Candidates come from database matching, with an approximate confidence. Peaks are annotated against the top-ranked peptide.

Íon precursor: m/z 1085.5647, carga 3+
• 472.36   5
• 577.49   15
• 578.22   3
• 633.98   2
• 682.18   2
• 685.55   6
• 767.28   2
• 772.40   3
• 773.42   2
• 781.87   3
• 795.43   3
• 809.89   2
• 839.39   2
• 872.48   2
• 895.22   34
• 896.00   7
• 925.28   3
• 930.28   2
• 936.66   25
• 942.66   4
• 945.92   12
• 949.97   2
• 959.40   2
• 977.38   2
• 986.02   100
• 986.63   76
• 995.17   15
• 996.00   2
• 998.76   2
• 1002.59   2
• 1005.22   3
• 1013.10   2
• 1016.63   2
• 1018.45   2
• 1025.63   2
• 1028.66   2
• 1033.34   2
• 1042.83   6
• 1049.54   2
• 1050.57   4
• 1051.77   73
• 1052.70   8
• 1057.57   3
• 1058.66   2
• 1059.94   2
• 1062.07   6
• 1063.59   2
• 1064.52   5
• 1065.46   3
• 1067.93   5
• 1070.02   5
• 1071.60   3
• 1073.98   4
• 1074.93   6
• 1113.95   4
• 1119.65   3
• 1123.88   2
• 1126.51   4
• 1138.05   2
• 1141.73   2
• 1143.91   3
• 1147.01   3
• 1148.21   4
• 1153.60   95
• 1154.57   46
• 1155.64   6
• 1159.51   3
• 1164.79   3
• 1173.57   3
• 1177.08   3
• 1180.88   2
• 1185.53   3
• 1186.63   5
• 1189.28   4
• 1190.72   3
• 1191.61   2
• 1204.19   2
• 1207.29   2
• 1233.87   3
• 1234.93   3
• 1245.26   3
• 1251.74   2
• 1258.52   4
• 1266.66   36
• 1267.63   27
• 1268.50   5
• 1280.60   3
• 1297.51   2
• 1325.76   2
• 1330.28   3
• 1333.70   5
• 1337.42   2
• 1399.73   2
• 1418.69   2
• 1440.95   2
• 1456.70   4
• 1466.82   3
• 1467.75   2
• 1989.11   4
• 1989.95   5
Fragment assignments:
  472.36 y4
  959.40 y8
  1153.60 y10
  577.49 y10++
  1266.66 y11
  1466.82 y13
  685.55 b4
  772.40 b5
  942.66 b7
  1057.57 b8
  1186.63 b9
  1333.70 b10
  895.22 b14++
  945.92 b15++
  1989.11 b16
  995.17 b16++
  1051.77 b17++
  936.66 b15-H2O++
  986.02 b16-H2O++
  1058.66 b8 iso1
  1154.57 y10 iso1
  1267.63 y11 iso1
  1467.75 y13 iso1
  1989.95 b16 iso1
Ranked matches:
* (+229.16)-NDLLSGIDEFLDQVTVLPPGEWDPSIR (almost certain, 99%)
PTMs: a TMT 6/10/11-plex tag on the N-terminus; Molecular formula: C144[13C]4H229N34[15N]O47; Theoretical neutral mass: 3253.6710 Da; Explained intensity: 64%; Cleavages seen: 12 of 26; Source protein: Sodium bicarbonate cotransporter 3 (SLC4A7, Q9Y6M7); Residues: 508-534; Observed mass: 3253.672 Da; Stretches of unproven order: N1-L4, G6-I7, L11-V14, G20-D23, P24-R27

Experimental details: Species sampled: Homo sapiens. The protease here was trypsin. MS2 spectra: CID, acquired on Orbitrap Fusion Lumos. Low-resolution MS/MS; allow 0.5 m/z on fragment masses.